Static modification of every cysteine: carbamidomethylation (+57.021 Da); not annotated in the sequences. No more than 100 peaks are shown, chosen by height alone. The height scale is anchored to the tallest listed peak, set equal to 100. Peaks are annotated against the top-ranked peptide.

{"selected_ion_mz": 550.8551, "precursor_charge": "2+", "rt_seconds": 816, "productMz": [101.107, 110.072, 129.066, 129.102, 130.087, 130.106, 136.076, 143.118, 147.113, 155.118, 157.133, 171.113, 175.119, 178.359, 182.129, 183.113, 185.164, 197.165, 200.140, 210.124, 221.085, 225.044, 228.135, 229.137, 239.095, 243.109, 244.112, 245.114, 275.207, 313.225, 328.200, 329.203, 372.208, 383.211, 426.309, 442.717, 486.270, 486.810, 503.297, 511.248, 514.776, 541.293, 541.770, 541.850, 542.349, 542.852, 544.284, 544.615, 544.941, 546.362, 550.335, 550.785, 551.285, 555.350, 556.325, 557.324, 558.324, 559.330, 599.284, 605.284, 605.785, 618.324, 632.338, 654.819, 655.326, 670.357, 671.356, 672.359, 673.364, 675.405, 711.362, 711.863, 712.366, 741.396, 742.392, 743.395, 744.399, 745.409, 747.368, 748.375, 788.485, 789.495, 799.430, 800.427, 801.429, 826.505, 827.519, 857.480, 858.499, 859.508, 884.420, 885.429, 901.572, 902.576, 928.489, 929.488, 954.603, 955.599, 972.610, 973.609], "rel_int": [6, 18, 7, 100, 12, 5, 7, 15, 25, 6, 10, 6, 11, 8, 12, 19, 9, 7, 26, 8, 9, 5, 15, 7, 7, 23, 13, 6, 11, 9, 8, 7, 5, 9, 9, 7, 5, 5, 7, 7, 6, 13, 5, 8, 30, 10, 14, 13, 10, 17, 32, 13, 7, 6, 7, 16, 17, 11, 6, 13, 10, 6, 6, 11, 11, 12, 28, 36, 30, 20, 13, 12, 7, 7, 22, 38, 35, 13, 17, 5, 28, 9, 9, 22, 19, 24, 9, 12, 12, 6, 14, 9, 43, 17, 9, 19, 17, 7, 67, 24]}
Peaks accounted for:
- y1 +K, 147.113
- y2 +K, 275.207
- y5 +TGL, 546.362
- y6 +E, 675.405
- y7 +L, 788.485
- y8 +L, 901.572
- y9 +A, 972.610
- y9(2+), 486.810
- b2 +KA, 200.140
- b3 +L, 313.225
- b4 +L, 426.309
- b5 +E, 555.350
- b8 +TGL, 826.505
- b9 +K, 954.603
- y1-H2O, 129.102
- y1-NH3, 130.087
- b2-H2O, 182.129
- b2-NH3, 183.113
- a1, 101.107
- parent-H2O(2+), 541.850
- y1-H2O iso1, 130.106
- y8 iso1, 902.576
- b9 iso1, 955.599
- y9 iso1, 973.609
Peptide candidates: {"KALLETGLKK": "99%"}
Mods: none
Formula: C50H93N13O14
Mass error: -0.8 ppm
Cleavages seen: 7 of 9
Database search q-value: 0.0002
From protein: Accessory colonization factor AcfA (VC_0844, H9L4S5)
Protein positions: 160-169
Neutral mass: 1099.696 Da
Likely interfering peptide: QVIVTSHHEDLTNR (3+, m/z 550.29): y1 175.119, b2 228.135, y4 503.297, y5 618.324, y6 747.368, y7 884.420

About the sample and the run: The sample derives from Vibrio cholerae O1 biovar El Tor str. N16961. Cells lysed by French Press, membranes pelleted by ultracentrifugation, SDS-PAGE gel cut into 10 bands, in-gel trypsin digestion, nanoLC-MS/MS on Orbitrap Fusion Lumos, data-dependent acquisition. Recorded for this sample: strain: N16961; material: membrane fraction; fraction: gel band 10. Proteins were proteolysed with trypsin. The instrument was Orbitrap Fusion Lumos.